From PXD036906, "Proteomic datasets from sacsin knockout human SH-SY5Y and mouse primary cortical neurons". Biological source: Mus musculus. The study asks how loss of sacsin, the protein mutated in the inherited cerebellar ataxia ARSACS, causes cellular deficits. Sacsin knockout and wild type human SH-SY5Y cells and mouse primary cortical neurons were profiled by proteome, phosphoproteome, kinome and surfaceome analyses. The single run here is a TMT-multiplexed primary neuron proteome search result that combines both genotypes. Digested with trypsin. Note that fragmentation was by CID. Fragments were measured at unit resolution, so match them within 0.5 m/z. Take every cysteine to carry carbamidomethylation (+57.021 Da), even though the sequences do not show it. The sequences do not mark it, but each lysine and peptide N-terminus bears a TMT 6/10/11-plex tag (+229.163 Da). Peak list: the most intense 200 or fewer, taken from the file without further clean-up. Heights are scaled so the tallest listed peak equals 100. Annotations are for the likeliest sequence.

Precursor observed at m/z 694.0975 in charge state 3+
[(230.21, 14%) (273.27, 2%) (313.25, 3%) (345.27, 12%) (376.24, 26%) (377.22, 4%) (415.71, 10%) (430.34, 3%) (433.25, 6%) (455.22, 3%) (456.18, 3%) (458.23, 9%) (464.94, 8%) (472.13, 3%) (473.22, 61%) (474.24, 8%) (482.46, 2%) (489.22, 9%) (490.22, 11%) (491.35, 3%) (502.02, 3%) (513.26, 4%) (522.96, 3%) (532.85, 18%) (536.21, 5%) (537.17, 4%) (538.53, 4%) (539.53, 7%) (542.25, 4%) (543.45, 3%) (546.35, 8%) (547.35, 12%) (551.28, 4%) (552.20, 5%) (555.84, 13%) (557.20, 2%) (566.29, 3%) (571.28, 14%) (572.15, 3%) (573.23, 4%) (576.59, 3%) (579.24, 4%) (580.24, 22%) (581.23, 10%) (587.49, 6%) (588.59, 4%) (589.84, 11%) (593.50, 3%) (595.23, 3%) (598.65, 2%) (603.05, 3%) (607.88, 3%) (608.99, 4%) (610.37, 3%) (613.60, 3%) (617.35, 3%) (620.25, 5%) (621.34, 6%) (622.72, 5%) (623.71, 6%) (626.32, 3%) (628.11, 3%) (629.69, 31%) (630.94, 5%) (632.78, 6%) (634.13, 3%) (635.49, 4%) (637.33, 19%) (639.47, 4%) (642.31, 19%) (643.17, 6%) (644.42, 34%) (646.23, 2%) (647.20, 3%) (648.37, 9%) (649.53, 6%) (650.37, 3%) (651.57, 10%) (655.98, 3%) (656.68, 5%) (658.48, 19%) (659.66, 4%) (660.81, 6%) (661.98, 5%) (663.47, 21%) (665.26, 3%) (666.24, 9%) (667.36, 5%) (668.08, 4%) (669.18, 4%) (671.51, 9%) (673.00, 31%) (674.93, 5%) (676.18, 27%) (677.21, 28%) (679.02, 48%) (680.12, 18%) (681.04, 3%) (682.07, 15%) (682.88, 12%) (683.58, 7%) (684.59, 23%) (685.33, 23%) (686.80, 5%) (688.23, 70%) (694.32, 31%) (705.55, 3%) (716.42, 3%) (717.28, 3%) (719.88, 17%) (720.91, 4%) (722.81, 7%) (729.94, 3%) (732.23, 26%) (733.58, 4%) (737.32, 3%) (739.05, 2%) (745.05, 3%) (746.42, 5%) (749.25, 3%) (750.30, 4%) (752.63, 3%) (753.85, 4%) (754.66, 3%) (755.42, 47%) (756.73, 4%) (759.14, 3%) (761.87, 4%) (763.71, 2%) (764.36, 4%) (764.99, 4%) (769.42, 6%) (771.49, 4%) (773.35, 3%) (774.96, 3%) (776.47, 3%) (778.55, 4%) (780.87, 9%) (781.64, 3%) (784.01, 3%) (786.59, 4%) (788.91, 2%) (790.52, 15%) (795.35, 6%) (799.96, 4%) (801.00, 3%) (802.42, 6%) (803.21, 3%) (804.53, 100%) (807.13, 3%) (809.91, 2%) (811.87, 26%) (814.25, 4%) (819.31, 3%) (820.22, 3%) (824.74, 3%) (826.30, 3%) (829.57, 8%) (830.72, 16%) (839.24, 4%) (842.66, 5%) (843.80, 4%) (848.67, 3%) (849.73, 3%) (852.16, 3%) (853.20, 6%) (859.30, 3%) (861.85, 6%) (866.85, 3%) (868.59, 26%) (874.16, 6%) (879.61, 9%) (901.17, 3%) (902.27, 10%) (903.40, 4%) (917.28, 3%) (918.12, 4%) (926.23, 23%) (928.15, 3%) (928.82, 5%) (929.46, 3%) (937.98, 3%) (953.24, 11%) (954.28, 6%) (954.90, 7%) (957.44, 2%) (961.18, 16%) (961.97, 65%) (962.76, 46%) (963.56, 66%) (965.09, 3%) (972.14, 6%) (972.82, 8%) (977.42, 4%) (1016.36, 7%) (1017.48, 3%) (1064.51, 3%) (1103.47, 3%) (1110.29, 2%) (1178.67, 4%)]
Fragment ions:
804.53,b10(2+)
688.23,p-H2O(3+)
473.22,y2
755.42,b5 or y9(2+)
376.24,y1
811.87,y10(2+)
868.59,y11(2+)
663.47,y7(2+)
642.31,b4
532.85,y5(2+)
719.88,y8(2+)
830.72,y3
571.28,b3
345.27,b1
589.84,y6(2+)
415.71,y3(2+)
458.23,b2
489.22,y4(2+)
474.24,y2+i
643.17,b4+i
1178.67,y6
377.22,y1+i
572.15,b3+i
Hits:
  DLLALFNSFKPK (prob. 99%)
Modifications: only the fixed ones; Molecular formula: C91[13C]12H165N18[15N]3O23; Mass error: +0.3 ppm; Intensity explained: 29%; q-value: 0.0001; Order not fixed by the main ion series: none